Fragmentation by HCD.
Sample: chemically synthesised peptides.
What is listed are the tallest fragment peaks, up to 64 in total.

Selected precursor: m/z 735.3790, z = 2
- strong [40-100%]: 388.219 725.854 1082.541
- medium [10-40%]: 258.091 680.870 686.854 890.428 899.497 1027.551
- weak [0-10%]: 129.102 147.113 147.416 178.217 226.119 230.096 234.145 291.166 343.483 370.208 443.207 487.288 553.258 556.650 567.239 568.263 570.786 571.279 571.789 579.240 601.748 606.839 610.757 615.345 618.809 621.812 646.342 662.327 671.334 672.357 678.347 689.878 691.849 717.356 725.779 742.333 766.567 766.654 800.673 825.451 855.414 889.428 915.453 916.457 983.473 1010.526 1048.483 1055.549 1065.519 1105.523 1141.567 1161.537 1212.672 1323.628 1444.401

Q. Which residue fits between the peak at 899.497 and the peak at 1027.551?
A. The residue mass of glutamine (Q) is 128.059, which matches the gap of 128.054.

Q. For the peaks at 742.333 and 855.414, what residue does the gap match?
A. The residue mass of leucine or isoleucine (L/I) is 113.084, which matches the gap of 113.081.

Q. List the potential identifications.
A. PC[Carbamidomethyl]GKQGNLQVPGSK - confident, 99%

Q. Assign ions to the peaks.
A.
| m/z | ion |
|---|---|
| 388.219 | y4 |
| 1082.541 | b10 |
| 686.854 | y13^2 |
| 258.091 | b2 |
| 1027.551 | y10 |
| 899.497 | y9 |
| 983.473 | b9 |
| 487.288 | y5 |
| 1212.672 | y12 |
| 443.207 | b4 |
| 606.839 | y12^2 |
| 855.414 | b8 |
| 1065.519 | b10-NH3 |
| 615.345 | y6 |
| 230.096 | a2 |
| 742.333 | b7 |
| 291.166 | y3 |
| 553.258 | b5-H2O |
| 662.327 | b13^2 |
| 370.208 | y4-H2O |
| 1010.526 | y10-NH3 |
| 825.451 | y8-NH3 |
| 129.102 | y1-H2O |
| 618.809 | b12^2 |
| 234.145 | y2 |
| 147.113 | y1 |
| 678.347 | y13-NH3^2 |